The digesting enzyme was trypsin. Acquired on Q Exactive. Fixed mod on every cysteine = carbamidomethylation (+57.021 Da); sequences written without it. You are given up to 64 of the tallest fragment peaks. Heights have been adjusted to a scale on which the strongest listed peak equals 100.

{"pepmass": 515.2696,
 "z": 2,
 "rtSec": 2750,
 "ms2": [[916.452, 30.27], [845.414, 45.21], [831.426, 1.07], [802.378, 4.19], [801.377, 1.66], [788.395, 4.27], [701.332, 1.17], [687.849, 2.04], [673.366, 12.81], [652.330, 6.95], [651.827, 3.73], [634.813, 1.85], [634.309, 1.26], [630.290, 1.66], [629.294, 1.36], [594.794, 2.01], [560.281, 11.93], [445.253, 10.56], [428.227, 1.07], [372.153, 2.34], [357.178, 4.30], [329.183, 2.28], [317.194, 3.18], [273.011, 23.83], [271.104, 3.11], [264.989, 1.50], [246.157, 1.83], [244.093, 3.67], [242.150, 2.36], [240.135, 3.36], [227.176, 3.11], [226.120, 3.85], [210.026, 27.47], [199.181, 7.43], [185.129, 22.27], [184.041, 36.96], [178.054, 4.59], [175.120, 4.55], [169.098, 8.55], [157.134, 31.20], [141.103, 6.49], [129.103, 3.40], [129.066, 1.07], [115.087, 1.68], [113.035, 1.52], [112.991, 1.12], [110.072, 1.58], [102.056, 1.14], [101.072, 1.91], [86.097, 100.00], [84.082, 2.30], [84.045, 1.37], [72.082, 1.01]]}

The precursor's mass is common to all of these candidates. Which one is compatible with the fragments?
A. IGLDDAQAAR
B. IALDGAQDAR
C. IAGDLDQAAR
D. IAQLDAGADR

Selected: C, IAGDLDQAAR. The number of matched b and y ions is 5 for A, 6 for B, 12 for C and 4 for D.

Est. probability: 99%
Fragment annotation:
84.045 → Q-17 immonium
86.097 → L/I immonium
101.072 → Q immonium
129.066 → AG internal
157.134 → a2
175.120 → y1
185.129 → b2
242.150 → b3
244.093 → DQ internal
246.157 → y2
317.194 → y3
329.183 → a4
357.178 → b4
428.227 → y4-17
445.253 → y4
560.281 → y5
673.366 → y6
788.395 → y7
845.414 → y8
916.452 → y9